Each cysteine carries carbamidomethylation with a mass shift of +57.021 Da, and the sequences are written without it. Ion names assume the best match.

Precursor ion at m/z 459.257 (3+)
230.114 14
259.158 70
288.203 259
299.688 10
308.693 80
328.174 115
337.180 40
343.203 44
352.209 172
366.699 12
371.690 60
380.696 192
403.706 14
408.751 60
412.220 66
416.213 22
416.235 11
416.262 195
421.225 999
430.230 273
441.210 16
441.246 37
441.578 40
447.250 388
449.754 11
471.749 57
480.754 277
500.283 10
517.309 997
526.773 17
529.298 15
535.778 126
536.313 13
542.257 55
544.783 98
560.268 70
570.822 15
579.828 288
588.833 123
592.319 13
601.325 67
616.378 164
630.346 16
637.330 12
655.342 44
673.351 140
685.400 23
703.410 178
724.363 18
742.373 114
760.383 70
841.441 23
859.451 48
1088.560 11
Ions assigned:
230.114  int. TQ
259.158  y4^2
288.203  y2
299.688  y5-H2O^2
308.693  y5^2
343.203  y6-H2O^2
352.209  y6^2
408.751  y7^2
416.213  int. SVTQ
416.262  y3
441.210  b5-H2O
500.283  y4-NH3
517.309  y4
536.313  y10-H2O^2
542.257  b6-H2O
560.268  b6
579.828  y11-H2O^2
588.833  y11^2
616.378  y5
655.342  b7-H2O
673.351  b7
685.400  y6-H2O
703.410  y6
742.373  b8-H2O
760.383  b8
841.441  b9-H2O
859.451  b9
1088.560  b11
ID: AQSTATLSVTQLR [0.99]
Mods: none
Elemental formula: C57H102N18O21
Theoretical neutral mass: 1374.7467 Da
Matched intensity: 53%
Bond coverage: 7 of 12
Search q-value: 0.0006
Residues whose order the peaks leave open: A1-Q2, S3-T6, L12-R13

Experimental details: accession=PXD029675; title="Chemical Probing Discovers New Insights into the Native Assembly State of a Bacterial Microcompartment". The sample was sourced from Salmonella enterica subsp. enterica serovar Typhimurium str. LT2. The sample: strain: LT2; treatment: DSSO cross-linker. Protease: trypsin. Tandem mass spectra were obtained on Orbitrap Fusion Lumos by means of CID fragmentation.